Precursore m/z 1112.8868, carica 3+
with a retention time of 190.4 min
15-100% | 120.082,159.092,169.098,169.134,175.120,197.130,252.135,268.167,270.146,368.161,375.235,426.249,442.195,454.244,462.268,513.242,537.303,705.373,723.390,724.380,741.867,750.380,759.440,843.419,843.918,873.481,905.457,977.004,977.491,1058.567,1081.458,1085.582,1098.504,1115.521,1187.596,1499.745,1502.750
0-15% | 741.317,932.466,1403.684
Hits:
- TSDWLNANNVPATPVAWPSQEGQNPSLSSIR (high)
Mods: none | Matched intensity: 78% | Backbone bonds with an ion: 11 of 30 | Protein's organism: Homo sapiens
Ion assignments:
y1 175.120
y3 375.235
y4 462.268
y7 759.440
y8 873.481
y10 1058.567
y11 1187.596
y14 1499.745
y14^2 750.380
y15^2 843.419
y18^2 977.004
b10 1115.521
y14-NH3^2 741.867
b10-NH3 1098.504
int. PA 169.098
int. VP-CO 169.134
int. VP 197.130
int. PAT-H2O 252.135
int. VPA 268.167
int. PAT 270.146
int. PSQE 442.195
int. PVAW 454.244
int. PATPVA 537.303
imm. W 159.092
y15^2+i 843.918

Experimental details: The material is from Homo sapiens. Recorded for this sample: method: Q Exactive, LC-MS/MS. Acquired with HCD fragmentation.